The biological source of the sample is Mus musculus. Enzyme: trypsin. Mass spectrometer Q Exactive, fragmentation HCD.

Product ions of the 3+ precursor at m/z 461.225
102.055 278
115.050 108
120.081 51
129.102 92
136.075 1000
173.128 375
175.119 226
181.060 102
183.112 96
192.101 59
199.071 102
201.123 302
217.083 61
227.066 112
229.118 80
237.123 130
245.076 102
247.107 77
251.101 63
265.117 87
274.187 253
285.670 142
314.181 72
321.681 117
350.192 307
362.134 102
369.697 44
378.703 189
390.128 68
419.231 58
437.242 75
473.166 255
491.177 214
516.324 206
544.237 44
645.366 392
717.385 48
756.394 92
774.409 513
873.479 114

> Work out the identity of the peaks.
102.055: a1; 136.075: imm. Y; 173.128: int TV-CO; 175.119: y1; 183.112: int TV-H2O; 201.123: int TV; 217.083: a2; 227.066: b2-H2O; 229.118: int VE; 237.123: int YT-CO; 245.076: b2; 247.107: int YT-H2O; 265.117: int YT; 274.187: y2; 314.181: y4-H2O(2+); 378.703: y5-H2O(2+); 390.128: b3-H2O; 437.242: y6(2+); 491.177: b4-H2O; 516.324: y3; 645.366: y4; 756.394: y5-H2O; 774.409: y5; 873.479: y6

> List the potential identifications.
EDYTVEEK[GG]VR
Estimated confidence: 99%

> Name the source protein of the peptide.
E3 ubiquitin-protein ligase RNF115 (Rnf115, Q9D0C1), residues 234 to 243.